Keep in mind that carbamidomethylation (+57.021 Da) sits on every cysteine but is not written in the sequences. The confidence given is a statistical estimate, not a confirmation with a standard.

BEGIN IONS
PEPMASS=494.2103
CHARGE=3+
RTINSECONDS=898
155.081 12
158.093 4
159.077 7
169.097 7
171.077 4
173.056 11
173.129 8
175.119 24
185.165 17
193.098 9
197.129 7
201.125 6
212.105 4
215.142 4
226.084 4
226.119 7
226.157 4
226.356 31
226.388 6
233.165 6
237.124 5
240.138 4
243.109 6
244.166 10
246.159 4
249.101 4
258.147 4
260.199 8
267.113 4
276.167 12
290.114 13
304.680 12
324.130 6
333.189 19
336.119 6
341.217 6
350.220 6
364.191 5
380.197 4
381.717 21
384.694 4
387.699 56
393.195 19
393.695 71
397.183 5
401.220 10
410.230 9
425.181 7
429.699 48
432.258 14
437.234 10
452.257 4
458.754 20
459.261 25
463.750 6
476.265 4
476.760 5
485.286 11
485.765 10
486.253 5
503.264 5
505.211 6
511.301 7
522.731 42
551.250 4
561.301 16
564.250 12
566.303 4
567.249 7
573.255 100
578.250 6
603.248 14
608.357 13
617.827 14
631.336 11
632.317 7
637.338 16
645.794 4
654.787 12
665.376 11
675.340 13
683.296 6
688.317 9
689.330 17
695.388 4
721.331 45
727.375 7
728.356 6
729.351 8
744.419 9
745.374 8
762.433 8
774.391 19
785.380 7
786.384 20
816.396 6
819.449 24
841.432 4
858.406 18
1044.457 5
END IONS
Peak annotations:
  175.119 y1 +R
  246.159 y2 +A
  333.189 y3 +S
  432.258 y4 +V
  561.301 y5 +E
  721.331 y6 +C
  429.699 y7^2 +H
  1044.457 y9 +GE
  522.731 y9^2
  573.255 y10^2 +T
  654.787 y11^2 +Y
  683.296 y12^2 +G
  173.056 b2 +DG
  336.119 b3 +Y
  158.093 y1-NH3
  564.250 y10-H2O^2
  258.147 internal VSA
  324.130 internal GEH
  425.181 internal TGEH
Possible identities:
- DGYTGEHCEVSAR, probability 0.99
Modifications: only the fixed ones
Error: +2.8 ppm
Matched intensity: 31%
Backbone bonds with an ion: 11 of 12
From protein: Cadherin EGF LAG seven-pass G-type receptor 2 (CELSR2, Q9HCU4)
Protein's organism: Homo sapiens
Stretches of unproven order: G5-E6
Apparently also in the isolation window: APGPGPPPAAR (2+, m/z 494.27): b2 169.097, b3 226.119, y5 511.301, y6 608.357, y7 665.376, y9 819.449

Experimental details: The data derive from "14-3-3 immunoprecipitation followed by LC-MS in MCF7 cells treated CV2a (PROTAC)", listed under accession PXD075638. The sample was obtained from Homo sapiens. Conditions of this sample: strain: MCF7; material: cells; extract: pan-14-3-3 immunoprecipitation. Proteins were cut into peptides with trypsin. MS instrument: Orbitrap Exploris 480 | fragmentation: HCD.